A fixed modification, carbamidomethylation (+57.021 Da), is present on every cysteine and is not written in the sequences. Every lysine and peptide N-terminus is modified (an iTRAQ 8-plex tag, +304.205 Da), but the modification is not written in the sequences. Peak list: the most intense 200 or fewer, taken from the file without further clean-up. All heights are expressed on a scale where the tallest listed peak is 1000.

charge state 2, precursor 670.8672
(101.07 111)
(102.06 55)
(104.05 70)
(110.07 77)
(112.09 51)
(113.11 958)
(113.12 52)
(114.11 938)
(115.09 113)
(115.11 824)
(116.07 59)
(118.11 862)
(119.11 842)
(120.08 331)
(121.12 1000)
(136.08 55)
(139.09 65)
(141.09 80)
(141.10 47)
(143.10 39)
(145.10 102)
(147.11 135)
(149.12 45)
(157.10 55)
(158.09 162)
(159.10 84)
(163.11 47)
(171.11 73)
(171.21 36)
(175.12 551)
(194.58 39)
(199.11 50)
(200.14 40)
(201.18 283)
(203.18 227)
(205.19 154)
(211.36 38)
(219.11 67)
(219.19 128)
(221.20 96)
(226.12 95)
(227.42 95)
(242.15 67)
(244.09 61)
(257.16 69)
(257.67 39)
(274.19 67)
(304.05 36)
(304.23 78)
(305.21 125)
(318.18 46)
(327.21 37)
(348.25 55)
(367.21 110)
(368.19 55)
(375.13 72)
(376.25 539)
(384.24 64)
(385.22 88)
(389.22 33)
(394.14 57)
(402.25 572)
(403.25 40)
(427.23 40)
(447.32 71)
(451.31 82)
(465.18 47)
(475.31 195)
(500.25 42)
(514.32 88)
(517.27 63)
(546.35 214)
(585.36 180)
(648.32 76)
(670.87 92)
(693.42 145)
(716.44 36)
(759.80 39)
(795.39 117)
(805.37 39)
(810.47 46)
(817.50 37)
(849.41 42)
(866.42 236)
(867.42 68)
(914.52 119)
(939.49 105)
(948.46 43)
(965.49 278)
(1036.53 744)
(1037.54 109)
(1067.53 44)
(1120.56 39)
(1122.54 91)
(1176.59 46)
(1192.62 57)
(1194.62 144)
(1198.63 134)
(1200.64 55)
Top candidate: AVAFMDQVR
Chance of being right: 0.99
Alternative assignments: -
PTMs: only the fixed ones
Chemical formula: C52[13C]7H97N16[15N]O16S
Calculated monoisotopic mass: 1339.7225 Da
Error: -2.0 ppm
Matched intensity: 66%
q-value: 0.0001
From protein: Nuclear receptor subfamily 2 group F member 6 (NR2F6, A0A452G636)
Location: 283-291
Ion assignments:
imm Q: 101.07
imm M: 104.05
imm R-NH3: 112.09
reporter ion: 113.11
reporter ion: 113.12
reporter ion: 114.11
reporter ion: 115.11
reporter ion: 118.11
reporter ion: 119.11
reporter ion: 121.12
y1-NH3+: 158.09
int(VA): 171.11
y1+: 175.12
int(AF): 219.11
int(DQ): 244.09
y2-NH3+: 257.16
y2+: 274.19
cleaved tag: 305.21
int(VAF): 318.18
a1+: 348.25
int(MDQ): 375.13
b1+: 376.25
y3-H2O+: 384.24
y3-NH3+: 385.22
int(FMD): 394.14
y3+: 402.25
y3+ isotope: 403.25
a2+: 447.32
b2+: 475.31
y4-NH3+: 500.25
y4+: 517.27
b3+: 546.35
y5+: 648.32
parent++: 670.87
b4+: 693.42
y6+: 795.39
y7+: 866.42
y7+ isotope: 867.42
b6+: 939.49
y8-NH3+: 948.46
y8+: 965.49
b7+: 1067.53

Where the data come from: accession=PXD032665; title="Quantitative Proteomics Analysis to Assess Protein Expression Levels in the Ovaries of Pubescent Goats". The material is from Capra hircus. Digested with trypsin. Tandem mass spectra were obtained on Q Exactive HF.